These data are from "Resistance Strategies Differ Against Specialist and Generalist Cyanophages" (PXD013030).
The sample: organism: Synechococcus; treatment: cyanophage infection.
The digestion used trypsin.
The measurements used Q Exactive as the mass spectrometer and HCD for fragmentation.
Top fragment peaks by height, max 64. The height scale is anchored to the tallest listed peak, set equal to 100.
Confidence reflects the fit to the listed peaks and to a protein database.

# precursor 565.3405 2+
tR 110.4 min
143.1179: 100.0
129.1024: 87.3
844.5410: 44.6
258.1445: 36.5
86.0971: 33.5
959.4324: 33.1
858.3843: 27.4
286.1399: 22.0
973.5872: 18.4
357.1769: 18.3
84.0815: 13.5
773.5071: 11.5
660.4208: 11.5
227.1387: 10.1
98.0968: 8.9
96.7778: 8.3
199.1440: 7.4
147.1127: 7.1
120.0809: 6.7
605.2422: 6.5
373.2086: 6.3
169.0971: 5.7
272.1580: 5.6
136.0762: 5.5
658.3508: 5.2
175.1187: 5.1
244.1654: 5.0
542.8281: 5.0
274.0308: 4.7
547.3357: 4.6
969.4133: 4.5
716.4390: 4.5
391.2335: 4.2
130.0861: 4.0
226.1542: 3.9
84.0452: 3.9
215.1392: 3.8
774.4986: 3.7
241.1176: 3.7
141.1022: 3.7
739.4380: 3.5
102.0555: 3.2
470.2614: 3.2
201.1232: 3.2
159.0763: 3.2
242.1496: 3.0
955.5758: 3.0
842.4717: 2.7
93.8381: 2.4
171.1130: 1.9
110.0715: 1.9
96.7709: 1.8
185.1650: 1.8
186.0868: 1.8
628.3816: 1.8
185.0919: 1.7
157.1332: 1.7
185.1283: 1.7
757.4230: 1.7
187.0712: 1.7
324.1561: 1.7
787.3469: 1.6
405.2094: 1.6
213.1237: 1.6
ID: [Carbamidomethyl]-VEAIIRPFK, probability 80%; alternatively [Carbamidomethyl]-VEAIIRFPK, probability 5%; alternatively anything else, probability 15%
The order of two neighbouring residues is in doubt.
Annotated peaks, assuming the first:
mz,ion
84.0452,imm(E-H2O)
84.0815,imm(K-NH3)
86.0971,imm(L/I)
102.0555,imm(E)
120.0809,imm(F)
129.1024,a1+
130.0861,y1-NH3+
147.1127,y1+
157.1332,int. AI-CO
185.1283,int. AI
258.1445,a2+
286.1399,b2+
357.1769,b3+
391.2335,y3+
470.2614,b4+
547.3357,y4+
660.4208,y5+
773.5071,y6+
844.5410,y7+
955.5758,y8-H2O+
973.5872,y8+